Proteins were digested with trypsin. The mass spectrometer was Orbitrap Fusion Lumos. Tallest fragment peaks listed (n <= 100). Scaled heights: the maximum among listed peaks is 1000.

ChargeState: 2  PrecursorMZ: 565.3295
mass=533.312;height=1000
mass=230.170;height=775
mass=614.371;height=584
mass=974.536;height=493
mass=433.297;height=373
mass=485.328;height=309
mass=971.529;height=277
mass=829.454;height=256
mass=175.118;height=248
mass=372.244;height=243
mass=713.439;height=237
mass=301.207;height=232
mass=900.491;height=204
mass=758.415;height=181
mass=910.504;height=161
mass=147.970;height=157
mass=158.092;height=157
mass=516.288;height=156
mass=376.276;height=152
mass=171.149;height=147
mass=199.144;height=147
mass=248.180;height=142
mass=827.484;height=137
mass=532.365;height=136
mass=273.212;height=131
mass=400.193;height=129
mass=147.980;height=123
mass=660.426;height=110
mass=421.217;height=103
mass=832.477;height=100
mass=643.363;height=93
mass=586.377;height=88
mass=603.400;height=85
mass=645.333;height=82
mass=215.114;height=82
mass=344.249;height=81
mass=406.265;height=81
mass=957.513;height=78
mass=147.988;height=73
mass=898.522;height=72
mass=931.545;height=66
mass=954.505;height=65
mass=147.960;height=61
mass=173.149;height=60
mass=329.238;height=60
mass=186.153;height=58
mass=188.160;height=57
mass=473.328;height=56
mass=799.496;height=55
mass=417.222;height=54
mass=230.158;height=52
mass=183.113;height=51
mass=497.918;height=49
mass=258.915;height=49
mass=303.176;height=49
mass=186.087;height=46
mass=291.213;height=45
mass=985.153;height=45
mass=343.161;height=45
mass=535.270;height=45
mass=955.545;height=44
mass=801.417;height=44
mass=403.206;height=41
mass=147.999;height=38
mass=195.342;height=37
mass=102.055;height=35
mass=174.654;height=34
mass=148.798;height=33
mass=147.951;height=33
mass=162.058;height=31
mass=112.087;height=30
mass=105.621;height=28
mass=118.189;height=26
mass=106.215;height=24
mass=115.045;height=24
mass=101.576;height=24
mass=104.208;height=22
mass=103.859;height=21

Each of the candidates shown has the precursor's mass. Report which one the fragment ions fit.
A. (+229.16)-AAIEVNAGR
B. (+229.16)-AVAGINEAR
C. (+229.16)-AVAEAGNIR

Choose A, (+229.16)-AAIEVNAGR.

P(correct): 99%
Fragment matches: 230.170 (cleaved tag), 614.371 (b_4), 485.328 (b_3), 829.454 (y_8), 175.118 (y_1), 372.244 (b_2), 713.439 (b_5), 301.207 (b_1), 758.415 (y_7), 158.092 (y_1-NH3), 516.288 (y_5), 827.484 (b_6), 273.212 (a_1), 400.193 (y_4-NH3), 586.377 (a_4), 645.333 (y_6), 215.114 (y_2-NH3), 344.249 (a_2), 898.522 (b_7), 417.222 (y_4), 303.176 (y_3), 343.161 (int(EVN)), 955.545 (b_8), 102.055 (E immonium), 112.087 (R-NH3 immonium)